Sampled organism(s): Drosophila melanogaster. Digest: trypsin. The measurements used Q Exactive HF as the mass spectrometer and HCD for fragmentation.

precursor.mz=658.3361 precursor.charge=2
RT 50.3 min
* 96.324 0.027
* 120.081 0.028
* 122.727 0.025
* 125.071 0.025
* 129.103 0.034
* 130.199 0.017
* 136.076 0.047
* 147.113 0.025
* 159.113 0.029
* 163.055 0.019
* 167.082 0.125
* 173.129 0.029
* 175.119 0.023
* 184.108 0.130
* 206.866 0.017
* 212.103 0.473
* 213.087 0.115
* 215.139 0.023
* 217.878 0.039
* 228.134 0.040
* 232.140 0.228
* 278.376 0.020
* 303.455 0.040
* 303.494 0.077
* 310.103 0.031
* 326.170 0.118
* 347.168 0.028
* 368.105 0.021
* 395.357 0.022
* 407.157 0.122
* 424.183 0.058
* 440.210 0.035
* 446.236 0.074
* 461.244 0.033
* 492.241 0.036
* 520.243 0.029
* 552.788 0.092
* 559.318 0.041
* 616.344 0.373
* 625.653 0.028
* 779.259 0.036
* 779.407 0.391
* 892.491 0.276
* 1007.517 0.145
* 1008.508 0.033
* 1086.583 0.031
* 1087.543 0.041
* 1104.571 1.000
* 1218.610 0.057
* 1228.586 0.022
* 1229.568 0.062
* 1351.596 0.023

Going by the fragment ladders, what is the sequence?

The neutral mass is 1314.658 Da for the 2+ precursor at m/z 658.3361.

y-ion ladder, read starting at the C-terminus, from H2O plus a proton (19.018):
y1 175.119: +156.101 = R
y2 232.140: +57.021 = G
y3 347.168: +115.028 = D
y4 446.236: +99.068 = V
y5 559.318: +113.082 = L/I
y6 616.344: +57.026 = G
y7 779.407: +163.063 = Y
y8 892.491: +113.084 = L/I
y9 1007.517: +115.026 = D
y10 1104.571: +97.054 = P
y11 1218.610: +114.039 = N
Whole peptide (MH+) minus the last y ion: 97.05 = P

b series, reading in from the N-terminus, initial value a proton (1.007):
b2 212.103: +211.096 = a mass that would fit N + P
b4 424.183: +212.080 = a mass that would fit D + P

The matched peptide reads PNPDLYGLVDGR and has a calculated mass of 1314.657 Da. These steps cannot tell L from I.

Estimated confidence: secure
Fragment ions:
136.076	immonium Y
175.119	y1
184.108	a2
212.103	b2
213.087	internal PD
232.140	y2
326.170	internal PDL
347.168	y3
407.157	b4-NH3
424.183	b4
446.236	y4
520.243	b5-NH3
552.788	y10^2+
559.318	y5
616.344	y6
779.407	y7
892.491	y8
1007.517	y9
1087.543	y10-NH3
1104.571	y10
1218.610	y11